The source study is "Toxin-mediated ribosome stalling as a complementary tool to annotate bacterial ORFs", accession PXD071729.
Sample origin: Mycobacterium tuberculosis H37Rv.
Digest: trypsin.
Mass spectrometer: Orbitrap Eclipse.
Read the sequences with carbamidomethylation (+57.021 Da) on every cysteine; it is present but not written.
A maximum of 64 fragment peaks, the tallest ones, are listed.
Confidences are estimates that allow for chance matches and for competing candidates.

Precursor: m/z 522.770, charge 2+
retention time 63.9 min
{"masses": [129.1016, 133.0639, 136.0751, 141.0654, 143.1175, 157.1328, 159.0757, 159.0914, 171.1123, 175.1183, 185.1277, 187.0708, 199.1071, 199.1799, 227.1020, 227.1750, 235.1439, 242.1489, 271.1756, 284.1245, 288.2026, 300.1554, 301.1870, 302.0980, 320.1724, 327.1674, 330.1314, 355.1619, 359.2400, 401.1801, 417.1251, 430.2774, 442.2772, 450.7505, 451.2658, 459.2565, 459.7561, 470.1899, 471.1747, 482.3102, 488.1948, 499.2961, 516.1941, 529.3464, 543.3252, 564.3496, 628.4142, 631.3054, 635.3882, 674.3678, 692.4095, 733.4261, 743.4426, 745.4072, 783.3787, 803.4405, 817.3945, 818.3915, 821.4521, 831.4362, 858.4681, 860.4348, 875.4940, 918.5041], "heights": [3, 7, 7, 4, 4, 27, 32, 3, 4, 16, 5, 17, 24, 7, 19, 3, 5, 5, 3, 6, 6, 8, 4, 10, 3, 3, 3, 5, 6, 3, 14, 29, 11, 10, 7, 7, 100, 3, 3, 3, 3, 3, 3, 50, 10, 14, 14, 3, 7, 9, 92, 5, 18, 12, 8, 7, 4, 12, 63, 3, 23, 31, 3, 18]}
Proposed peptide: DADDVVAAIR, 99%
Matched intensity: 29%
Bond coverage: 8 of 9
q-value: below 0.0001
Protein's organism: Mycobacterium tuberculosis
Measured neutral mass: 1043.525 Da
Residues the ladder does not order: D1-A2
Peaks accounted for: 159.0757 -> a2+; 175.1183 -> y1+; 187.0708 -> b2+; 242.1489 -> internal-VAA; 271.1756 -> y2-NH3+; 288.2026 -> y2+; 302.0980 -> b3+; 330.1314 -> internal-DDV; 359.2400 -> y3+; 417.1251 -> b4+; 430.2774 -> y4+; 488.1948 -> a5+; 516.1941 -> b5+; 529.3464 -> y5+; 628.4142 -> y6+; 743.4426 -> y7+; 858.4681 -> y8+
Likely interfering peptide: AIDAMTPIGR, charge 2, m/z 522.78; its peaks: 185.1277 -> b2+; 300.1554 -> b3+; 442.2772 -> y4+; 543.3252 -> y5+; 674.3678 -> y6+; 745.4072 -> y7+; 860.4348 -> y8+